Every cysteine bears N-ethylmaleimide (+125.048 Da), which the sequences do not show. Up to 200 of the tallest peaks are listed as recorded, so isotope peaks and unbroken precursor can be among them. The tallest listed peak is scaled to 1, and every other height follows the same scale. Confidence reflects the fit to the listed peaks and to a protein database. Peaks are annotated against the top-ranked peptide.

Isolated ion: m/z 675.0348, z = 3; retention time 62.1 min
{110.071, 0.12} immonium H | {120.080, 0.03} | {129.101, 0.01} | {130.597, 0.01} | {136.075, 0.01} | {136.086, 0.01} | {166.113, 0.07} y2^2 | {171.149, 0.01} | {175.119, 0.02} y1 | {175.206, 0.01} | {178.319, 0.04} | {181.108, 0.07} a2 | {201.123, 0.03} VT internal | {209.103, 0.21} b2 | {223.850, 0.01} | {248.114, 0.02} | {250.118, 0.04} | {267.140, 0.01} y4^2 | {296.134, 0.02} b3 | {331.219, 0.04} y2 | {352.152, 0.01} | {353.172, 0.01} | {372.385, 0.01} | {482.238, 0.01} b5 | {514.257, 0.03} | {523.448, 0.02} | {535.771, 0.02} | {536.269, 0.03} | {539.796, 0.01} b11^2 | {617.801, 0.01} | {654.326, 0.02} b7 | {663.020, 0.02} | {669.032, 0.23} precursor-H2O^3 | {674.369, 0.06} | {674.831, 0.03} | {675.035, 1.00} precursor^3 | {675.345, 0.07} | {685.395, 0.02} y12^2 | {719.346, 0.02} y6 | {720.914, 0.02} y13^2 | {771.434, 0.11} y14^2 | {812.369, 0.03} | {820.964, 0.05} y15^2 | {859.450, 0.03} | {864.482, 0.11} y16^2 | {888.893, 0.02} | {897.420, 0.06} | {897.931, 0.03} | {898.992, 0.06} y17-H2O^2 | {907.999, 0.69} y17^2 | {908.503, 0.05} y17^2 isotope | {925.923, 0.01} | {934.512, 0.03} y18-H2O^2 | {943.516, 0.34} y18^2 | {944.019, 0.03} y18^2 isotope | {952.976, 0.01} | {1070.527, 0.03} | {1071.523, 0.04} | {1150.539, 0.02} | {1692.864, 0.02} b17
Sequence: HASSVTAPTLLLIGESDRR, probability 99%
Modified residues: none | Chemical formula: C86H147N27O29 | Error: -1.6 ppm | Neutral mass: 2022.083 Da | Order not fixed by the main ion series: P8-L11, G14-E15, S16-D17

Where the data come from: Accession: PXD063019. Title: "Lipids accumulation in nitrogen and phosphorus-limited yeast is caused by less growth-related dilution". The study covers Yarrowia lipolytica and Rhodotorula toruloides. Sample conditions: strain: IFO0880; material: cells; method: label-free data-dependent acquisition, Orbitrap Fusion Lumos. The peptides result from digestion with trypsin. Peptide fragmentation: HCD.